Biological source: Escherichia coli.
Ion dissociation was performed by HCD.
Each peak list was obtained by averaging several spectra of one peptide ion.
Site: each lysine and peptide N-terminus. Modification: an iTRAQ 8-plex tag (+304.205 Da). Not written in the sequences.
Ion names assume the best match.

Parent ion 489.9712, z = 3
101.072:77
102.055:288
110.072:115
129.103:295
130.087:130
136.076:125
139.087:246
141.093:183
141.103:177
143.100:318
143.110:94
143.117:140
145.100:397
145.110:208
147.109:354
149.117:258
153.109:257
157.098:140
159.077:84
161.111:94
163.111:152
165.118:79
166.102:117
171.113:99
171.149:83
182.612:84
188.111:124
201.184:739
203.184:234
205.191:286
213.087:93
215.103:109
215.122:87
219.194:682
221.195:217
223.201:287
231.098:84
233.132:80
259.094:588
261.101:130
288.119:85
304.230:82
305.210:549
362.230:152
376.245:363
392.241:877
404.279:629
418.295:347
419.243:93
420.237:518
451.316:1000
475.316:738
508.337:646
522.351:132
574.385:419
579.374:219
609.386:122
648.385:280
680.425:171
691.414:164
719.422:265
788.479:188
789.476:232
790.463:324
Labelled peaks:
| m/z | ion |
|---|---|
| 288.119 | int. DAT |
| 305.210 | tag ion |
| 404.279 | b1 |
| 451.316 | y1 |
| 475.316 | b2 |
| 508.337 | y2 |
| 574.385 | b3 |
| 609.386 | y3 |
| 680.425 | y4 |
| 788.479 | b5 |
Interpretation: VAVVDATGK
Assignment confidence: 99%
PTMs: only the fixed ones
Molecular formula: C51[13C]14H114N16[15N]2O19
Intensity explained: 27%
Backbone bonds with an ion: 7 of 8
From protein: Protein YhgF (yhgF, P46837)
Location: 342-350
Protein's organism: Escherichia coli